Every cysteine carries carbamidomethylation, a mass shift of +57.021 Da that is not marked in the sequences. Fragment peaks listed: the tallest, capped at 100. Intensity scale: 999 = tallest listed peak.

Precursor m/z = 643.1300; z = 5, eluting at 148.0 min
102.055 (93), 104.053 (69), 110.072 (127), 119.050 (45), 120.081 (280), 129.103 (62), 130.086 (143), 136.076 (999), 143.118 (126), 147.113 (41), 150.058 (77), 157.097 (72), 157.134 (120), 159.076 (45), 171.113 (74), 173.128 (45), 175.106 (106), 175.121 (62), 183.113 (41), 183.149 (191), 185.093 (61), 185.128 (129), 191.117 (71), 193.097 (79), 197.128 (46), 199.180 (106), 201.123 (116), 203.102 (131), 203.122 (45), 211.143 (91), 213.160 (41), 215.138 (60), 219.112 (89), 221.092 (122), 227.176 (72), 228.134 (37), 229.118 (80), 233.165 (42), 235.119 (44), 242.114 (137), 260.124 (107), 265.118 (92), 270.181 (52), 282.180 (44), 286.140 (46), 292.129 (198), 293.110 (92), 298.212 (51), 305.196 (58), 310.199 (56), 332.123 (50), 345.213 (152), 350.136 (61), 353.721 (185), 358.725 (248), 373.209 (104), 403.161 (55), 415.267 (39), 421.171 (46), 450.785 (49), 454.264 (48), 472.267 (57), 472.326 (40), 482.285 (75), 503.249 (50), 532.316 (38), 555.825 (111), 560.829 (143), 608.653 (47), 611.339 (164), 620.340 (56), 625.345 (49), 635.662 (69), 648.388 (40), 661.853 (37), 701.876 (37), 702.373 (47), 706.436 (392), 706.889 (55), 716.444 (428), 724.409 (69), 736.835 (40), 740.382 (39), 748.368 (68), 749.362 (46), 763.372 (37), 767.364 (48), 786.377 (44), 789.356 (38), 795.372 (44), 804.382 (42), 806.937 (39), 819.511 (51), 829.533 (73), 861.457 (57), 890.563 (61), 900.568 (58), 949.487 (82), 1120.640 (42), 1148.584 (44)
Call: TTGIVM(ox)DSGDGVTHIVPIYEGYALPHAILR, probability 90%
Mods: oxidation on M6; Elemental formula: C144H227N37O44S; Calculated mass: 3210.6383 Da; Precursor mass error: -7.7 ppm; Stretches of unproven order: V5-V16, P17-I18, G21-Y22, A27-L29
Marked peaks:
- immonium E, 102.055
- immonium M, 104.053
- immonium H, 110.072
- immonium Y, 136.076
- a2, 175.106
- y1, 175.121
- b2-H2O, 185.093
- b2, 203.102
- b3-H2O, 242.114
- b3, 260.124
- int. GIV, 270.181
- int. ALP, 282.180
- int. GYA, 292.129
- int. AIL, 298.212
- y5 2+, 305.196
- int. YEG-H2O, 332.123
- y6-NH3 2+, 345.213
- int. YEG, 350.136
- y6 2+, 353.721
- b4, 373.209
- int. EGYA, 421.171
- b5-H2O, 454.264
- y4, 472.326
- int. PIYE, 503.249
- y10 2+, 555.825
- y11-H2O 2+, 611.339
- y11 2+, 620.340
- y12 2+, 701.876
- y12 2+ 13C, 702.373
- y6, 706.436
- y14 2+, 806.937
- y7, 819.511
- y8, 890.563

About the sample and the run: Sample source (organism): Homo sapiens. The sample: material: prostate tissue, formalin-fixed paraffin-embedded; method: Super-SILAC spike-in standard, SAX fractionation, Q Exactive; extract: whole cell protein extract, FASP digest. Peptides were generated by digestion with trypsin. How were the ions fragmented? By HCD.